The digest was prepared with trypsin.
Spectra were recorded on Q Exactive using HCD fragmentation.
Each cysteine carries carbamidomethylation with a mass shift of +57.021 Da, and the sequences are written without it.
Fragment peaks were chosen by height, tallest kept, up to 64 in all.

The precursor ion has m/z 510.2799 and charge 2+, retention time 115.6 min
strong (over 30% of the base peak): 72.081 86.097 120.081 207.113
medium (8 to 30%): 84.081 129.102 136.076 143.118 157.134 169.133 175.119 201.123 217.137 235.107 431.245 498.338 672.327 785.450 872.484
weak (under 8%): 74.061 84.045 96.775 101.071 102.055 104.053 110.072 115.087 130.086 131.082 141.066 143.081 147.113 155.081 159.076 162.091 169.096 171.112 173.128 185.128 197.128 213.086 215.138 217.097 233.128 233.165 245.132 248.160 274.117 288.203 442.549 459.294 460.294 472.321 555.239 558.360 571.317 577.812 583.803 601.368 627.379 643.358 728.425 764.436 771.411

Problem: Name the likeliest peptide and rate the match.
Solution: FSGTEPLLR
Confidence: 99%

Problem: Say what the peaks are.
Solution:
ion	m/z
imm. T	74.061
imm. E-H2O	84.045
imm. L/I	86.097
imm. E	102.055
imm. F	120.081
internal-GT-CO	131.082
internal-GT-H2O	141.066
internal-GT	159.076
y1+	175.119
a2+	207.113
b2-H2O+	217.097
b2+	235.107
b3-H2O+	274.117
y2+	288.203
y4+	498.338
y5+	627.379
y6+	728.425
y7+	785.450
y8+	872.484

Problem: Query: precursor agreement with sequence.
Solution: From the calculated m/z, 510.2796, an error of +0.5 ppm follows.

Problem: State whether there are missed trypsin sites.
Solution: There are none.

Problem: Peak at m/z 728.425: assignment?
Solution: At m/z 728.425 the ion is y6+, which denotes the last 6 residues (TEPLLR), charge 1+.

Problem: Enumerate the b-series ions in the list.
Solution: b2.